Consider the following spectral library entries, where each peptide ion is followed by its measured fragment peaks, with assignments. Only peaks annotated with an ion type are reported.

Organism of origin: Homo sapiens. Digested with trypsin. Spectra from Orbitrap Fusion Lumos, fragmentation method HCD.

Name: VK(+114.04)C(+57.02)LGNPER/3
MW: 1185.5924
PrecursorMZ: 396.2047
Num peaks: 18
133.0426 14 imm C(cam)
172.0702 5 int GN
175.1187 35 y1
192.1060 5 y3-H2O++
199.1063 5 int PE-CO
201.1106 50 y3++
227.1031 8 int PE
246.1274 13 int C(+57.02)L-CO
274.1221 9 int C(+57.02)L
286.1519 13 y2-H2O
304.1623 20 y2
384.1905 14 y3-NH3
401.2151 100 y3
498.2338 7 y4-NH3
502.2439 22 b3
515.2527 11 y4
572.2799 19 y5
615.3228 7 b4
Confidence: high

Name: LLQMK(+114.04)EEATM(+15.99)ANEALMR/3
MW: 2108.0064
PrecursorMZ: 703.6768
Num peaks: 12
199.1796 100 a2
227.1747 34 b2
355.2344 32 b3
490.2767 32 y4
733.3687 36 y6
804.3929 77 y7
812.3806 37 y13++
933.4247 48 y8-H2O
951.4345 45 y8
1052.5024 42 y9
1123.5125 31 y10
1252.5542 39 y11
Confidence: high